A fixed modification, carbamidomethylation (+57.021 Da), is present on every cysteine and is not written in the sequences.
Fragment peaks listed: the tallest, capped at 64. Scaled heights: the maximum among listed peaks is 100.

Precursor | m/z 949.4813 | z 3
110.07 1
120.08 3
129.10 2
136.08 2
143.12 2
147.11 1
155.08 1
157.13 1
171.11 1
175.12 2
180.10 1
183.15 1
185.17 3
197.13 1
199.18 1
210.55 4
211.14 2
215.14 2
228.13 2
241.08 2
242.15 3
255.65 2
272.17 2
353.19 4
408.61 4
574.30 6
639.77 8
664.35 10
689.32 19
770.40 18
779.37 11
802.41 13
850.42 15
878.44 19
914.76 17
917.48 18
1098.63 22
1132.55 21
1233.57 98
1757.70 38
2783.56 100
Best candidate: KQDIGDILQQIM[Oxidation]TITDQSLDEAQAR
Assignment confidence: 0.90
Not ruled out: -
Elemental formula: C118H200N34O45S; Calculated monoisotopic mass: 2845.4128 Da; Mass error: +3.3 ppm; Backbone bonds with an ion: 6 of 24; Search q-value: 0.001; Source protein: Pre-B-cell leukemia transcription factor 1 (PBX1, P40424); Taxon: Homo sapiens
Fragment annotation: 175.12 y1 | 574.30 y5 | 689.32 y6 | 802.41 y7 | 1233.57 y11 | 770.40 b7 | 120.08 b2-18(2+)

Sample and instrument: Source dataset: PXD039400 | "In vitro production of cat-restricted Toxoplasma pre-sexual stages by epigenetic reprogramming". Species listed for the study: Homo sapiens and Toxoplasma gondii RH. Experimental condition: strain: RH AP2XII-1 mAID / AP2XI-2 mAID; material: infected human foreskin fibroblast cells; genotype: AP2XII-1 and AP2XI-2 conditional double knockdown (auxin-inducible degron); treatment: indole-3-acetic acid (AP2 depletion); time: 48 h; medium: DMEM with 10% fetal bovine serum. The protein sample was treated with trypsin for digestion. Source instrument: Q Exactive HF.